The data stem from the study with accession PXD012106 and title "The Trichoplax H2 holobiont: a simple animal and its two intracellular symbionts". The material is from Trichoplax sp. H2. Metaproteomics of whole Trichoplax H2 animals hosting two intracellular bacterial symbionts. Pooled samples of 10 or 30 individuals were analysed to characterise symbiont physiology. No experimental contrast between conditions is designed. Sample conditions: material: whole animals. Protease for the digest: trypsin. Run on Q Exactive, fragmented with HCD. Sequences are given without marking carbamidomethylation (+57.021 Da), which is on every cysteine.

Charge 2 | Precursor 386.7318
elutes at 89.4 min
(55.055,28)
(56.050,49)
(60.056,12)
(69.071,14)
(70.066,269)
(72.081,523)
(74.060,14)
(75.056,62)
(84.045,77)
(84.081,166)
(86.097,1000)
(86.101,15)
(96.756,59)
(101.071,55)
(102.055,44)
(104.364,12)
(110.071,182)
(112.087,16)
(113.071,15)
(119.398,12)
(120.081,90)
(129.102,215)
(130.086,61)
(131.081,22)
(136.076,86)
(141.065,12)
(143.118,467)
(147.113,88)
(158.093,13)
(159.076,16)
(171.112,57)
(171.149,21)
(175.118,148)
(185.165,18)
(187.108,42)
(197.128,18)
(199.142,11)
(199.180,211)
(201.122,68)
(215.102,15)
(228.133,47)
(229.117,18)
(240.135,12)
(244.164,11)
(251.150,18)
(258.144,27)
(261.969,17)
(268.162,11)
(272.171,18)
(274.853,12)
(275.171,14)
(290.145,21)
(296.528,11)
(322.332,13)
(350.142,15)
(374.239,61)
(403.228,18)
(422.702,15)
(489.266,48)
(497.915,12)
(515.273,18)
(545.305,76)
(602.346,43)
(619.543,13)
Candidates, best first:
1. GIIDVQK (strong)
PTMs: none
Chemical formula: C34H61N9O11
Calculated mass: 771.4491 Da
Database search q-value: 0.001
Neutral mass: 771.449 Da
Peak annotations:
immonium L/I 86.097
immonium V 72.081
a2 143.118
y1-H2O 129.102
immonium K-NH3 84.081
y1 147.113
immonium Q-NH3 84.045
int ID-CO 201.122
y1-NH3 130.086
y3 374.239
b2 171.112
immonium Q 101.071
y4 489.266
int VQ 228.133
y5 602.346
int DV-CO 187.108
y2-NH3 258.144
int ID 229.117
int DV 215.102
y2 275.171